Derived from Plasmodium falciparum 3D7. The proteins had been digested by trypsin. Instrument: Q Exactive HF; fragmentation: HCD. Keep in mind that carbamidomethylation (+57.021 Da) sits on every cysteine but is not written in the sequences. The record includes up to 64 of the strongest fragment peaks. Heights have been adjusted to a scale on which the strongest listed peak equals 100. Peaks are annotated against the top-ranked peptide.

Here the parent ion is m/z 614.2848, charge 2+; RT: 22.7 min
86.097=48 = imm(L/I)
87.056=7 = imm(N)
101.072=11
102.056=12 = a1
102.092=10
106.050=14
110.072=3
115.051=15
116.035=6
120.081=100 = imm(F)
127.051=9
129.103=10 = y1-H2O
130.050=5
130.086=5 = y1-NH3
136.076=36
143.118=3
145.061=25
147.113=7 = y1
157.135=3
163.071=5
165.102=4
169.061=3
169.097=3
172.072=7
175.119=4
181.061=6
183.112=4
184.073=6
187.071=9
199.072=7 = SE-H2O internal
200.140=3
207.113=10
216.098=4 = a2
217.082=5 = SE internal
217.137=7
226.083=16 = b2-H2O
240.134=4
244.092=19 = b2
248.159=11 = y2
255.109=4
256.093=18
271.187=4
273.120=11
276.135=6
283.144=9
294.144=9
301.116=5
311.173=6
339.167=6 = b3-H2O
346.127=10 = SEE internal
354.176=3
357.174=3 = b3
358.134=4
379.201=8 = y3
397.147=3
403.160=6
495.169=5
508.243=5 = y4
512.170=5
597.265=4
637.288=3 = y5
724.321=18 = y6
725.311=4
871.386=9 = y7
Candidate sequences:
1. ENLFSEEMTK (0.99)
PTMs: none
Formula: C52H82N12O20S
Mass error: +5.0 ppm
Matched intensity: 50%
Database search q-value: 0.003
Taxon: Plasmodium falciparum
Measured neutral mass: 1226.555 Da